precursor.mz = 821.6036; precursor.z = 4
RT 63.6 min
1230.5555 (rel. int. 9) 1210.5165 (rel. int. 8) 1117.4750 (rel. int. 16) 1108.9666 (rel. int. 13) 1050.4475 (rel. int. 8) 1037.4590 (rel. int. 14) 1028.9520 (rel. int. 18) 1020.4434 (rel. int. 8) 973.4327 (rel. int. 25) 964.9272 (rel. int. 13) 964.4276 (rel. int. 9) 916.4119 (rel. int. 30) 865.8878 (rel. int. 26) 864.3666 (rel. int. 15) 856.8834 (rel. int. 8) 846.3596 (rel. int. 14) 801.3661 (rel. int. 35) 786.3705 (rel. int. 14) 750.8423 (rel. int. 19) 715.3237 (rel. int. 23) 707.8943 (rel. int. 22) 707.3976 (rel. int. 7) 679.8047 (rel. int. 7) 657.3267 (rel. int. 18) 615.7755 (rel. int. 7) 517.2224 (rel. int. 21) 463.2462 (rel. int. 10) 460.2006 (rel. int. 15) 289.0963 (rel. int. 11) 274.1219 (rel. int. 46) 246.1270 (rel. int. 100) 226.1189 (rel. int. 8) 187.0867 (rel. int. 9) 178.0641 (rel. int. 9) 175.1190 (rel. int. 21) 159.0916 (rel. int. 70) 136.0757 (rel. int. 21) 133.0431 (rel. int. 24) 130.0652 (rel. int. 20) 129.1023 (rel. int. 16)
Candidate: C[+57.0215]IWGPSYWC[+57.0215]QNTETAAQC[+57.0215]NAVEH[+57.0215]C[+57.0215]KR
Assignment confidence: high
Lower-ranked matches: none
Chemical formula: C137H203N43O44S4 | Calculated mass: 3282.3852 Da | Precursor mass error: +0.0 ppm | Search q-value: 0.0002 | From protein: Prosaposin (PSAP, P07602) | Residues: 495-520 | Organism: Homo sapiens | Neutral mass: 3282.385 Da | Stretches of unproven order: C1-I2, P5-Y7, C18-V21, C24-K25
Interpreted peaks: 246.1270 a2, 159.0916 imm W, 274.1219 b2, 801.3661 y13++, 916.4119 y15++, 865.8878 y14++, 973.4327 y16++, 133.0431 a1, 715.3237 y11++, 517.2224 b4, 136.0757 imm Y, 175.1190 y1, 750.8423 y12++, 657.3267 y4, 1028.9520 y17-NH3++, 1117.4750 y18++, 460.2006 b3, 864.3666 b7, 786.3705 y5, 1037.4590 y17++, 846.3596 b7-H2O, 1108.9666 y18-NH3++, 964.9272 y16-NH3++, 289.0963 internal-C[+57.0215]Q, 463.2462 y3, 1230.5555 y9, 964.4276 y16-H2O++, 856.8834 y14-H2O++, 1050.4475 b8, 1210.5165 y19++, 615.7755 y9++, 679.8047 y10++

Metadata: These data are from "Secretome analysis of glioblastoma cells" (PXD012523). In terms of species, the sample is from Homo sapiens. The sample: strain: LN308 glioblastoma cell line; material: conditioned medium (secretome); medium: serum-free DMEM; extract: ethanol-precipitated proteins, tryptic digest. Digestion: trypsin. Fragmentation by HCD; spectra measured on Q Exactive.